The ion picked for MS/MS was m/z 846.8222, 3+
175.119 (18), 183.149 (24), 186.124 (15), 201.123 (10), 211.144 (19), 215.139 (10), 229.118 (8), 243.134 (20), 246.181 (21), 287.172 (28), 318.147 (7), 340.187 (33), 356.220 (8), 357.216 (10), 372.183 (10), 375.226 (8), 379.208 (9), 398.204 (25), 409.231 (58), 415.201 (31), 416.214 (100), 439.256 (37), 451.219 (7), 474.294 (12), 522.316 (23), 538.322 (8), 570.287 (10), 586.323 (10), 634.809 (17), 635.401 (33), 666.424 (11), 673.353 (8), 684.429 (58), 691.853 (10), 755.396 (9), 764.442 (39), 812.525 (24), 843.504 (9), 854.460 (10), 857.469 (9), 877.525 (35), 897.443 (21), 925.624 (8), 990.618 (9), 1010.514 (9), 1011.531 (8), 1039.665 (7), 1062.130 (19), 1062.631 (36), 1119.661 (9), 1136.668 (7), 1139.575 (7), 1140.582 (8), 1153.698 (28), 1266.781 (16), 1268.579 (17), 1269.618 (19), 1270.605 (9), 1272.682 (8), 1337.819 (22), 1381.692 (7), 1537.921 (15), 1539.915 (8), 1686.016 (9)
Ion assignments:
y2: 246.181
y3: 375.226
y4: 474.294
y6: 684.429
y7: 812.525
y8: 925.624
y9: 1039.665
y10: 1153.698
y11: 1266.781
y12: 1337.819
y14: 1537.921
y19(2+): 1062.130
b3: 287.172
b4: 416.214
b7: 755.396
b8: 854.460
b12: 1272.682
y3-H2O: 357.216
y6-H2O: 666.424
y10-NH3: 1136.668
b4-H2O: 398.204
int EPI: 340.187
int PIEV: 439.256
int PIVEV: 538.322
int PIEVF: 586.323
int PIEVFS: 673.353
y19(2+) M+1: 1062.631
Rank 1: TGKEPIEVFSLAINNIKPIVEVK [0.99]
Mods: none
Calculated monoisotopic mass: 2537.4469 Da
Matched intensity: 50%
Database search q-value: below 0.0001
Precursor neutral mass: 2537.445 Da

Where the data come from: Protease for the digest: trypsin. Instrument: Q Exactive.